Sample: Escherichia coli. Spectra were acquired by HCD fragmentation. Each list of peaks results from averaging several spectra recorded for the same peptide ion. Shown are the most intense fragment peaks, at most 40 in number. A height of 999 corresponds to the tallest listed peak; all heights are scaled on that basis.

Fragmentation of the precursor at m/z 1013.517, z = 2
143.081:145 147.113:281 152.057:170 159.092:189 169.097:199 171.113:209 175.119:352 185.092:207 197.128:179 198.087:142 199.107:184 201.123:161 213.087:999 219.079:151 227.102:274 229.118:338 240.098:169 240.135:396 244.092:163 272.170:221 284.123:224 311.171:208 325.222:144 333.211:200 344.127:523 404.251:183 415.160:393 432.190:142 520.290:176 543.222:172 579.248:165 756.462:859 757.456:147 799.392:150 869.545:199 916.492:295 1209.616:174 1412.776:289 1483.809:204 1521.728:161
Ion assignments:
- 147.113: y1 +K
- 333.211: y3 +SV
- 404.251: y4 +A
- 756.462: y8
- 869.545: y9 +L
- 1412.776: y16
- 1483.809: y17 +A
- 213.087: b2 +PD
- 344.127: b3 +M
- 415.160: b4 +A
- 543.222: b5 +Q
- 185.092: a2
- 143.081: int AA
- 169.097: int PA
- 240.135: int PAA
- 757.456: y8 M+1
Best candidate: PDMAQAGGTDAAALPAALASVK
Match confidence: fairly confident
Formula: C86H144N24O30S | Protein: Alanine--tRNA ligase (alaS, P00957) | Protein positions: 847-868